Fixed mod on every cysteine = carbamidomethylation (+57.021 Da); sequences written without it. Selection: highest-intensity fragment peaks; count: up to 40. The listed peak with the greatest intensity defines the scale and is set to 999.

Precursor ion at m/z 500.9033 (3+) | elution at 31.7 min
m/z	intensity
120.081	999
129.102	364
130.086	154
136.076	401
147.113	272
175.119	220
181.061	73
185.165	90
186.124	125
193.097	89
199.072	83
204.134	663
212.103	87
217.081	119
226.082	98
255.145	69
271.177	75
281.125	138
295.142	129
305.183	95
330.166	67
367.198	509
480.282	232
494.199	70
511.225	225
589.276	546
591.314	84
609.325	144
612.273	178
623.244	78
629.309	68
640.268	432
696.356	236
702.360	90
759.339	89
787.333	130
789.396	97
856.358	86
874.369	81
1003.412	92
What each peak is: [(147.11, "y1"), (204.13, "y2"), (367.20, "y3"), (480.28, "y4"), (609.33, "y5"), (696.36, "y6"), (629.31, "y10++"), (129.10, "y1-H2O"), (130.09, "y1-NH3"), (186.12, "y2-H2O"), (591.31, "y5-H2O"), (226.08, "b2-H2O"), (511.23, "b4-H2O"), (640.27, "b5-H2O"), (787.33, "b6-H2O"), (874.37, "b7-H2O"), (1003.41, "b8-H2O"), (199.07, "internal SE-H2O"), (217.08, "internal SE"), (330.17, "internal SEL"), (120.08, "immonium F"), (136.08, "immonium Y")]
Peptide call: ENEREFSELYGK - secure
Mods: none; Precursor mass error: -0.8 ppm; Bond coverage: 7 of 11; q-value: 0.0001; Neutral mass: 1499.688 Da

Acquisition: The sample: organism: Metallosphaera javensis; material: whole cells; treatment: none (host monoculture). The peptides result from digestion with trypsin. The fragmentation method was HCD, and the measurements were made on Orbitrap Exploris 480.